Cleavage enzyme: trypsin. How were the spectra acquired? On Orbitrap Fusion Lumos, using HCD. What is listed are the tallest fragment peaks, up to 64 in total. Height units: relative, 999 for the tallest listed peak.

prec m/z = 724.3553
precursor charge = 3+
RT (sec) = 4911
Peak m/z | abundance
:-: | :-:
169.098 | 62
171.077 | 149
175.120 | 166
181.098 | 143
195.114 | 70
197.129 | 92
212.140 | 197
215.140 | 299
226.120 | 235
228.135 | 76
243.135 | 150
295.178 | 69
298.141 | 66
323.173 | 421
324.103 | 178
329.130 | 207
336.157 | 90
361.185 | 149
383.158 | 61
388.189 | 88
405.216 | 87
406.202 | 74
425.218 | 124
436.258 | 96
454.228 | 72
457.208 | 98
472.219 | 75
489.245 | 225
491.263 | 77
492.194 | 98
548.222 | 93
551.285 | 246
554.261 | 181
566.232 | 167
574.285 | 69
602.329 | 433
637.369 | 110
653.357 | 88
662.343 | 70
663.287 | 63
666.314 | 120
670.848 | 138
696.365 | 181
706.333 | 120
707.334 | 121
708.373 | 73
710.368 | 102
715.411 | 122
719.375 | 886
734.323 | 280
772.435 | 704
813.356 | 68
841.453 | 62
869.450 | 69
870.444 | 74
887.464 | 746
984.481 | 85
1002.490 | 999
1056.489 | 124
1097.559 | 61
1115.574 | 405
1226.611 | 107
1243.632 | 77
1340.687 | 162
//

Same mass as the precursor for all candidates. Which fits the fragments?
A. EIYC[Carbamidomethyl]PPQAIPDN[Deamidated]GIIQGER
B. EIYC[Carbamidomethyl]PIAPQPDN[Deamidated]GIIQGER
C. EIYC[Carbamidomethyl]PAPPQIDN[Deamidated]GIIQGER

Best fit: C
b and y ions matched: 13 for A, 13 for B and 20 for C.

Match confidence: secure
Identified fragments:
- y9+, 1002.490
- y13++, 719.375
- y8+, 887.464
- y7+, 772.435
- y5+, 602.329
- int(PPQ), 323.173
- y10+, 1115.574
- a2+, 215.140
- b6+, 734.323
- int(PPQID), 551.285
- int(PQ), 226.120
- y4+, 489.245
- int(C[Carbamidomethyl]PA), 329.130
- int(YC[Carbamidomethyl]), 324.103
- b4+, 566.232
- y1+, 175.120
- y12+, 1340.687
- b2+, 243.135
- y3+, 361.185
- y3++, 181.098
- y12++, 670.848
- b9+, 1056.489
- y6+, 715.411
- int(PPQIDN[Deamidated]), 666.314
- y11-NH3+, 1226.611
- y13-H2O++, 710.368
- int(YC[Carbamidomethyl]PA), 492.194
- int(PPQI), 436.258
- b4-H2O+, 548.222
- b3-H2O+, 388.189
- y9-H2O+, 984.481
- int(PAPPQ), 491.263
- y11+, 1243.632
- y4-NH3+, 472.219
- y8-NH3+, 870.444
- b3+, 406.202
- int(PP), 195.114
- y8-H2O+, 869.450
- b5+, 663.287
- int(PA), 169.098
- y10-H2O+, 1097.559